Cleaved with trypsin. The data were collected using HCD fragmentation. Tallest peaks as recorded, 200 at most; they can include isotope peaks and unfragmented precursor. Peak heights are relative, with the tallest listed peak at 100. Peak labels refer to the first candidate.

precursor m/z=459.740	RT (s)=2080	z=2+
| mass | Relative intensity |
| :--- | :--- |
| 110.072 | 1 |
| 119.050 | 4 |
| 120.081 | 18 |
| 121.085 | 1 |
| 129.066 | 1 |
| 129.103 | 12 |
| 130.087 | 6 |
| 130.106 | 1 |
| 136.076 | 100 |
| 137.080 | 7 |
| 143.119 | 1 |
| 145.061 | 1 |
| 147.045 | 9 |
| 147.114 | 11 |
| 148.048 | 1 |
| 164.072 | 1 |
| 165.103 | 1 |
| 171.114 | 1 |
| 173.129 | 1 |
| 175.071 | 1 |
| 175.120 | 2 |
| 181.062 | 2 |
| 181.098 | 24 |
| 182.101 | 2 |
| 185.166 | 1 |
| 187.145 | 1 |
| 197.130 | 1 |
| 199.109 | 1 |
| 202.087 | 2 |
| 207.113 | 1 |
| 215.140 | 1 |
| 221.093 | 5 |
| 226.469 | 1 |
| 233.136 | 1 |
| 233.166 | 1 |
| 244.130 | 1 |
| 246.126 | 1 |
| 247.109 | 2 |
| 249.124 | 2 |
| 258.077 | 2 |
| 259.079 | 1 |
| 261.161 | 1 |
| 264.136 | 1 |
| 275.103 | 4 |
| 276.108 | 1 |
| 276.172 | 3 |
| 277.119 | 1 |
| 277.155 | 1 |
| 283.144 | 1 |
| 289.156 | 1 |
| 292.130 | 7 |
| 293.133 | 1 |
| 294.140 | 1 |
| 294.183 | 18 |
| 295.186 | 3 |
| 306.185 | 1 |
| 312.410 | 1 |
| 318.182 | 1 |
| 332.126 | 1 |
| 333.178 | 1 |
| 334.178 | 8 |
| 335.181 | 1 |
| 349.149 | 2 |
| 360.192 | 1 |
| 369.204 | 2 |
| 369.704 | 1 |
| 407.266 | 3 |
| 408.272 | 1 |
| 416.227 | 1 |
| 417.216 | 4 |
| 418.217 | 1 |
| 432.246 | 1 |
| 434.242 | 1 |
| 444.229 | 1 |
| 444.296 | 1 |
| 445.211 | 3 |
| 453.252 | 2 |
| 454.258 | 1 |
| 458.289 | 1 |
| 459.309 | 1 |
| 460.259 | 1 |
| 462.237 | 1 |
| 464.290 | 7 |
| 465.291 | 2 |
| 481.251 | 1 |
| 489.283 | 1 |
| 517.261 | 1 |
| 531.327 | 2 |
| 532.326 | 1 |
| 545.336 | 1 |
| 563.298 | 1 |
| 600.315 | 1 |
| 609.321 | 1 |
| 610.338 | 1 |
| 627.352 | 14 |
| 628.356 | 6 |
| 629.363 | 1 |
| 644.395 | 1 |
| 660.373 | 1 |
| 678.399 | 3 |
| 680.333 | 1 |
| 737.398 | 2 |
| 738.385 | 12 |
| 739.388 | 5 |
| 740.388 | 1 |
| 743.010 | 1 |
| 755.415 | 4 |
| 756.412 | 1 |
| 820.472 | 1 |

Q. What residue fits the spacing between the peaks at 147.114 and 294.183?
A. The gap comes to 147.069. The residue that fits is phenylalanine (F), residue mass 147.068.

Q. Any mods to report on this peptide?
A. No modifications to list.

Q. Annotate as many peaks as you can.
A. 120.081 (immonium F), 121.085 (immonium F 13C), 129.103 (y1-H2O+), 130.087 (y1-NH3+), 130.106 (y1-H2O+ 13C), 136.076 (immonium Y), 137.080 (immonium Y 13C), 143.119 (internal-GL-CO), 147.114 (y1+), 171.114 (internal-GL), 221.093 (internal-YG), 233.166 (internal-LF-CO), 261.161 (internal-LF), 264.136 (a2+), 275.103 (b2-NH3+), 276.108 (b2-NH3+ 13C), 276.172 (y2-H2O+), 277.155 (y2-NH3+), 292.130 (b2+), 293.133 (b2+ 13C), 294.183 (y2+), 295.186 (y2+ 13C), 318.182 (internal-GLF), 334.178 (internal-YGL), 335.181 (internal-YGL 13C), 407.266 (y3+), 408.272 (y3+ 13C), 462.237 (internal-QYGL), 464.290 (y4+), 465.291 (y4+ 13C), 481.251 (internal-YGLF), 627.352 (y5+), 628.356 (y5+ 13C), 629.363 (y5+ 13C2), 738.385 (y6-NH3+), 739.388 (y6-NH3+ 13C), 740.388 (y6-NH3+ 13C2), 755.415 (y6+), 756.412 (y6+ 13C)

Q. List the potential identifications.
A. YQYGLFK
How sure: almost certain, 99%